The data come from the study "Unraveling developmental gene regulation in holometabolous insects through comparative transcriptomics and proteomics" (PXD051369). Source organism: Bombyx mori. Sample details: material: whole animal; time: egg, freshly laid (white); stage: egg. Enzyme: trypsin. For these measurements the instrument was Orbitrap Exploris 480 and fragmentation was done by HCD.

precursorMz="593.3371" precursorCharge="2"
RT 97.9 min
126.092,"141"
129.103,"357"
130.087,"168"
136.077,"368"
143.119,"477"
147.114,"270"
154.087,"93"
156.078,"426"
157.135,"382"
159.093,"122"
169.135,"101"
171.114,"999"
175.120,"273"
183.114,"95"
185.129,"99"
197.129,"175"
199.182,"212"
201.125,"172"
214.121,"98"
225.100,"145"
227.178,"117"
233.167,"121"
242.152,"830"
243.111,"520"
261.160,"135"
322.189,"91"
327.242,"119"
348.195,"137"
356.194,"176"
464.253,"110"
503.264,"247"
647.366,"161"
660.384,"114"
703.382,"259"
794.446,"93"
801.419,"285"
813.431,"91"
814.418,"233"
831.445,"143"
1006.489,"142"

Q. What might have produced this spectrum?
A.
#1 VAAIQSIFISH 99%

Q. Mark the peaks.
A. a2 at 143.12, y1 at 156.08, int AI-CO at 157.14, b2 at 171.11, int SI-H2O at 183.11, int AI at 185.13, int SI at 201.13, y2-H2O at 225.10, int IF-CO at 233.17, b3 at 242.15, y2 at 243.11, int IF at 261.16, int SIF at 348.20, y3 at 356.19, y8-NH3(2+) at 464.25, y4 at 503.26, y6 at 703.38, y7-H2O at 813.43, y7-NH3 at 814.42, y7 at 831.45

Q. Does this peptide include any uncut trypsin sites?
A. Missed cleavages: none.

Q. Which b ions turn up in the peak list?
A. b2 and b3.